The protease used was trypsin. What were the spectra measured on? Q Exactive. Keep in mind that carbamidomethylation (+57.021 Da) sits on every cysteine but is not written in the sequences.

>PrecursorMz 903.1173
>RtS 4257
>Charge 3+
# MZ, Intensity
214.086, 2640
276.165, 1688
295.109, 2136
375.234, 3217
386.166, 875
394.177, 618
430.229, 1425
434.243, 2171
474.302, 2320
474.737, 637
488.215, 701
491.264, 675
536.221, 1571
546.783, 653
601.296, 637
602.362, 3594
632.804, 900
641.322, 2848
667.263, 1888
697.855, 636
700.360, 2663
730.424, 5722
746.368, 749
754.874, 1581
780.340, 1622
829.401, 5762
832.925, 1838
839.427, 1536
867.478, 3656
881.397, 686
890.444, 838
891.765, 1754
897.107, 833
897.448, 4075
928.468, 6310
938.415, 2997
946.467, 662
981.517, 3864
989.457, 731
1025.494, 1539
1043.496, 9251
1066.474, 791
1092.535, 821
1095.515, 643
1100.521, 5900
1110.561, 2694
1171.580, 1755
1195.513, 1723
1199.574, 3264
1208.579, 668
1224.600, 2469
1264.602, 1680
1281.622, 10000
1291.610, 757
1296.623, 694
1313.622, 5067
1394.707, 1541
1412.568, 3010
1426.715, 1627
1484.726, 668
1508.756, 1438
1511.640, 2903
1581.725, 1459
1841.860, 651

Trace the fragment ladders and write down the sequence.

At charge 3+, a precursor m/z of 903.1173 gives a neutral mass of 2706.330 Da.

The y ladder begins at 19.018 (water plus a proton) and is read from the C-terminus:
y2 276.165: +257.147 = maybe E + K, or R + T; order not shown
y3 375.234: +99.069 = V
y4 474.302: +99.068 = V
y5 602.362: +128.060 = Q
y6 730.424: +128.062 = Q
y7 867.478: +137.054 = H
y8 981.517: +114.039 = N
y9 1110.561: +129.044 = E
y10 1224.600: +114.039 = N
y11 1281.622: +57.022 = G
y12 1394.707: +113.085 = L/I
y13 1508.756: +114.049 = N
Gap from the last y ion to MH+: 1198.58 = residues not identified by this step

b ions read from the N-terminal end; the starting point is a proton (1.007):
b 488.215: +487.208 = residues not identified by this step
b 601.296: +113.081 = L/I
b 700.360: +99.064 = V
b 829.401: +129.041 = E
b 928.468: +99.067 = V
b 1043.496: +115.028 = a gap consistent with D
b 1100.521: +57.025 = G
b 1199.574: +99.053 = V
b 1313.622: +114.048 = N
b 1426.715: +113.093 = L/I

These steps get as far as <487.208>LVEV<115.028>GVNLGNENHQQVV<257.147>, leaving the gaps open. L stands for leucine or isoleucine, which have the same mass.

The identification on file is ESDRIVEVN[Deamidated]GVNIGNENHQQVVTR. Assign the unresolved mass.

487.208: ESDR, 487.203 by calculation
115.028: N[Deamidated], 115.027 by calculation
257.147: TR, 257.149 by calculation
Peptide mass: 2706.332 Da (calculated).

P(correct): 0.99
What each peak is: y2 = 276.17, y3 = 375.23, N[Deamidated]GVN internal = 386.17, y7 2+ = 434.24, y4 = 474.30, b4 = 488.22, y8 2+ = 491.26, y9-H2O 2+ = 546.78, b5 = 601.30, y5 = 602.36, y11-NH3 2+ = 632.80, y11 2+ = 641.32, y12 2+ = 697.86, b6 = 700.36, y6 = 730.42, y13-NH3 2+ = 746.37, y13 2+ = 754.87, b7 = 829.40, y15 2+ = 832.93, y7 = 867.48, y16 2+ = 890.44, parent-H2O 3+ = 897.11, parent-NH3 3+ = 897.45, b8 = 928.47, y8 = 981.52, b18 2+ = 989.46, b9-H2O = 1025.49, b9 = 1043.50, y9-H2O = 1092.54, b10 = 1100.52, y9 = 1110.56, b11 = 1199.57, y10 = 1224.60, y11-NH3 = 1264.60, y11 = 1281.62, b12-NH3 = 1296.62, b12 = 1313.62, y12 = 1394.71, b13 = 1426.72, y13 = 1508.76